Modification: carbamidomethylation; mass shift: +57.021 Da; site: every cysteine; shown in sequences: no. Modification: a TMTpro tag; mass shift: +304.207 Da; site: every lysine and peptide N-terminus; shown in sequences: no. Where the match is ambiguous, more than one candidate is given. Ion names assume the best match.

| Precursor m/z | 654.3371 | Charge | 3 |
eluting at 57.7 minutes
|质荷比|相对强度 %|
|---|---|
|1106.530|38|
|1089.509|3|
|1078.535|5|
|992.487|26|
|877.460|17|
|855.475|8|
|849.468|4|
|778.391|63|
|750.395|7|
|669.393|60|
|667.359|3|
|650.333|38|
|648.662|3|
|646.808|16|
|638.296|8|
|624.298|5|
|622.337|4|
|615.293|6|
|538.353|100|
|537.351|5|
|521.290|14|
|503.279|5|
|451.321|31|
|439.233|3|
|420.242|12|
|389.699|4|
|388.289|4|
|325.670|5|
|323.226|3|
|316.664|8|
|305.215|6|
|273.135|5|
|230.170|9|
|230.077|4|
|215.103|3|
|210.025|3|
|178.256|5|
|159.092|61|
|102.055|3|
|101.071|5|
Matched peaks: y1 +K = 451.321, y2 +S = 538.353, y3 +M = 669.393, y4 +W = 855.475, b1 +D = 420.242, b2 +T = 521.290, b3 +E = 650.333, b4 +Q = 778.391, b5 +V = 877.460, b6 +D = 992.487, b7 +N = 1106.530, b2-H2O = 503.279, b7-NH3 = 1089.509, a3 = 622.337, a4 = 750.395, a5 = 849.468, a7 = 1078.535, precursor-NH3 3+ = 648.662, int(VD) = 215.103, int(DN) = 230.077, immonium Q = 101.071, immonium E = 102.055, immonium W = 159.092, tag ion = 305.215
Best match: DTEQVDNWMSK (confident)
Monoisotopic mass: 1959.9857 Da; Precursor mass error: +1.9 ppm; Explained intensity: 85%; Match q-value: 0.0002; Protein match: Spectrin alpha chain, non-erythrocytic 1 (Sptan1, P16546); Position in protein: 475-485; Observed mass: 1959.989 Da

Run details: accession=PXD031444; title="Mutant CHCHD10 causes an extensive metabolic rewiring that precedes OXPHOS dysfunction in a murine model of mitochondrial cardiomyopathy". Origin (species): Mus musculus. The peptides result from digestion with trypsin. Acquired on Orbitrap Fusion Lumos with HCD.